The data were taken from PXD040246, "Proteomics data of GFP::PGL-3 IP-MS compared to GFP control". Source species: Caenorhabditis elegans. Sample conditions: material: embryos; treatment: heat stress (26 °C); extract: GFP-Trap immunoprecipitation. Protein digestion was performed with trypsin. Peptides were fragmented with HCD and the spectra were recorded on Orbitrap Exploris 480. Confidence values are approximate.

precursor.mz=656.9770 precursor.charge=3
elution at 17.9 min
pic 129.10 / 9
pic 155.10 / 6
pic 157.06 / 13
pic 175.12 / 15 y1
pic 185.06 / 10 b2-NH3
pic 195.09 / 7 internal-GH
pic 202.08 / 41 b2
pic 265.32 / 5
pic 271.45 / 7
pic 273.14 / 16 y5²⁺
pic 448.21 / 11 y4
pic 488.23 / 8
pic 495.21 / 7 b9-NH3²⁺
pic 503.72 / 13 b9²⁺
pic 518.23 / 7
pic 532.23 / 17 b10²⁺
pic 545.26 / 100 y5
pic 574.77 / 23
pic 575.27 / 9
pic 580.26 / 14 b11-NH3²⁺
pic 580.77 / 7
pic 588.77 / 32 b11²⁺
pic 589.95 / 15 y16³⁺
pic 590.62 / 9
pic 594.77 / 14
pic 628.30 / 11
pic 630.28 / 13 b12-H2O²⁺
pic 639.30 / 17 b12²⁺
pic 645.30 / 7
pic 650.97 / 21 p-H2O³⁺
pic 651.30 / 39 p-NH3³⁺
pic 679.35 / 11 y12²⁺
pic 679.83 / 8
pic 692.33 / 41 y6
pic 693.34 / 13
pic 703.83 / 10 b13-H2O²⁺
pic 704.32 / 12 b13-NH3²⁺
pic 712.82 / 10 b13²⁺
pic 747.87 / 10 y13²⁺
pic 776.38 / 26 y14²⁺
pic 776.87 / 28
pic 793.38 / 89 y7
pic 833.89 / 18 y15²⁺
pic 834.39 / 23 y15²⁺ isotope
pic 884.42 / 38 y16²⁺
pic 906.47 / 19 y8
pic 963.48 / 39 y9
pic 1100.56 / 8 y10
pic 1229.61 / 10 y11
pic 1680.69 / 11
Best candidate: SNTDGHKEHGITFPSGER 99%
Mods: none; Precursor error: +0.3 ppm; Intensity explained: 79%; Order not shown by the fragments: S1-N2, S15-E17